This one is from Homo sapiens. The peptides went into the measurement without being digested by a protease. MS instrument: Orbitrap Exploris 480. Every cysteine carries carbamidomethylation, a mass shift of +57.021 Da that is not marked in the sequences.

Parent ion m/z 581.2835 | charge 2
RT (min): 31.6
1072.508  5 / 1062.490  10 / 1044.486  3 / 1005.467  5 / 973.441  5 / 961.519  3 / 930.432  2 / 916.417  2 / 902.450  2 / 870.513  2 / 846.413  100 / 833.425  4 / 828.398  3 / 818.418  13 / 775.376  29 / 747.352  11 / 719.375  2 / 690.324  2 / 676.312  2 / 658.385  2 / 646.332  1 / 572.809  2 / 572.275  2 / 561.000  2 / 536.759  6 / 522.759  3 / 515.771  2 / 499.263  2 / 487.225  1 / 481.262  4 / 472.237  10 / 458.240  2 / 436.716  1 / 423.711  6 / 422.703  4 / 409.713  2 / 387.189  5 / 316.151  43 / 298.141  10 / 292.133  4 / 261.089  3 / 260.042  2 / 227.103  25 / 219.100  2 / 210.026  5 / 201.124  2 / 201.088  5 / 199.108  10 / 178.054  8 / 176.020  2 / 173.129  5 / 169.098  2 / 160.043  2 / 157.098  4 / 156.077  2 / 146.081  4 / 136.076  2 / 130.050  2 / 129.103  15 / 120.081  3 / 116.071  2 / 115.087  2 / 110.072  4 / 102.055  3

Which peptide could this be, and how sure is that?
VGGERFEAPEA (prob. 99%)

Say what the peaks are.
846.413 -> b_8 | 316.151 -> y_3 | 775.376 -> b_7 | 227.103 -> internal-PE | 129.103 -> a_2 | 818.418 -> a_8 | 298.141 -> y_3-H2O | 1062.490 -> y_10 | 472.237 -> b_9^2+ | 199.108 -> internal-PE-CO | 536.759 -> b_10^2+ | 423.711 -> b_8^2+ | 1072.508 -> b_10 | 387.189 -> y_4 | 1005.467 -> y_9 | 201.088 -> y_2-H2O | 157.098 -> b_2 | 120.081 -> F immonium | 1044.486 -> y_10-H2O | 828.398 -> b_8-H2O | 102.055 -> E immonium | 219.100 -> y_2 | 169.098 -> internal-AP | 572.275 -> precursor-H2O^2+ | 499.263 -> b_5 | 930.432 -> y_8-H2O | 646.332 -> b_6

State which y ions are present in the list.
y2, y3, y4, y9 and y10.

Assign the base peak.
The m/z 846.413 peak is b_8, meaning the first 8 residues (VGGERFEA), charge 1+.